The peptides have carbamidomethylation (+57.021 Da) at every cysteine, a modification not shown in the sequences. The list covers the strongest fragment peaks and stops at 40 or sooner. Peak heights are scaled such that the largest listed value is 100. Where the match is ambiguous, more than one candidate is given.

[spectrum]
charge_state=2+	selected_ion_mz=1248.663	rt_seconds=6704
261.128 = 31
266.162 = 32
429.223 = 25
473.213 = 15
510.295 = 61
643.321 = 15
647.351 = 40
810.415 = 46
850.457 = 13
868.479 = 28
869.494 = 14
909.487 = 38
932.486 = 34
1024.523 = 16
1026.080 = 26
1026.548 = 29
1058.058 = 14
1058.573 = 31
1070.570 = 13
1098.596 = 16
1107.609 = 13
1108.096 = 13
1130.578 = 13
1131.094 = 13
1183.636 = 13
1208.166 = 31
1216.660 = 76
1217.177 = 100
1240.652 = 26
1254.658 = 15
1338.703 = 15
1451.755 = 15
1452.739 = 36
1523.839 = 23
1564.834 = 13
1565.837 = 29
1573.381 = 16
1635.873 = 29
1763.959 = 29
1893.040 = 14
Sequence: M(+15.99)LTELEKALNSIIDVYHKYSL
Probability correct: 99%
Elemental formula: C113H182N26O35S
Calculated monoisotopic mass: 2495.2982 Da
Explained intensity: 54%
Bonds covered: 12 of 20
Protein: Protein S100-A8 (S100A8, P05109)
Residues: 1-21
Species: Homo sapiens
Observed mass: 2495.311 Da
Order taken from the database: M1-L2, T3-L5, N10-I13, Y19-L21
Annotated peaks: y4 510.295 | y5 647.351 | y6 810.415 | y7 909.487 | y8 1024.523 | y12 1451.755 | y13 1564.834 | y14 1635.873 | y15 1763.959 | y16 1893.040 | b2 261.128 | b8 932.486 | b18^2 1058.058 | b4-18 473.213 | b8-64 868.479 | b14-64 1523.839 | b19-18^2 1130.578 | b19-17^2 1131.094 | precursor-64^2 1216.660 | int(YHK) 429.223

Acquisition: Sampled organism(s): Homo sapiens. The fragmentation method was HCD.